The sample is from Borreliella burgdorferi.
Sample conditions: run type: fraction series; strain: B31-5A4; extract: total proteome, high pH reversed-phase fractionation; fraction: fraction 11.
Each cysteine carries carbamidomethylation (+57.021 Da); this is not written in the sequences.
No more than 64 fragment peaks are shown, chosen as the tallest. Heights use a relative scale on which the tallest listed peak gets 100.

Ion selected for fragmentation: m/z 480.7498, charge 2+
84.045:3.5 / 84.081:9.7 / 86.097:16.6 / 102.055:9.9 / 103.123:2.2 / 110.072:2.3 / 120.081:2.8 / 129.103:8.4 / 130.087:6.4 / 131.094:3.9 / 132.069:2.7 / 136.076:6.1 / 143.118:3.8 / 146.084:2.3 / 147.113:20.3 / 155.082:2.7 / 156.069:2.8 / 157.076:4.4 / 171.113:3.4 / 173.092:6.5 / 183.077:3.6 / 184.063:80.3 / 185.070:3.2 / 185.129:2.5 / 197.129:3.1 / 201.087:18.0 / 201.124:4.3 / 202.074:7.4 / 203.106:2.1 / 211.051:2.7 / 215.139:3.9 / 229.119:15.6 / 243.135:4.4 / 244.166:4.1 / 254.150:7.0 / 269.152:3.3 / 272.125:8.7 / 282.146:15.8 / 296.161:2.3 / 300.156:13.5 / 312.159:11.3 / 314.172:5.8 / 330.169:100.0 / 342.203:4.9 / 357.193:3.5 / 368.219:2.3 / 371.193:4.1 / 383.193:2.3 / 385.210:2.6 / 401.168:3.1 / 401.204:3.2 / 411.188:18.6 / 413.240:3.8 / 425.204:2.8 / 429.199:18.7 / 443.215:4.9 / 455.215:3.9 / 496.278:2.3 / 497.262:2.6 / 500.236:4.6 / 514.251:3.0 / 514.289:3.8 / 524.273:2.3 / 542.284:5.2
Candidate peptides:
  EALN(deam)LANSK, probability 90%
Mods: deamidation on N4 | Elemental formula: C40H69N11O16 | Monoisotopic mass: 959.4924 Da | Precursor mass error: -7.6 ppm | Intensity explained: 38% | Neutral mass: 959.485 Da | Order taken from the database: E1-A2, A6-S8
Peaks accounted for: y(1) = 147.113 | b(2) = 201.087 | b(3) = 314.172 | b(4) = 429.199 | b(5) = 542.284 | y(1)-H2O = 129.103 | y(1)-NH3 = 130.087 | b(2)-H2O = 183.077 | b(3)-H2O = 296.161 | b(4)-H2O = 411.188 | b(5)-H2O = 524.273 | a(1) = 102.055 | a(2) = 173.092 | a(4) = 401.204 | a(5) = 514.289 | int AL = 185.129 | int LN(deam)-CO = 201.124 | int LN(deam) = 229.119 | int ALN(deam) = 300.156 | int LN(deam)L = 342.203 | int ALN(deam)L = 413.240 | E-H2O immonium = 84.045 | K-NH3 immonium = 84.081 | L/I immonium = 86.097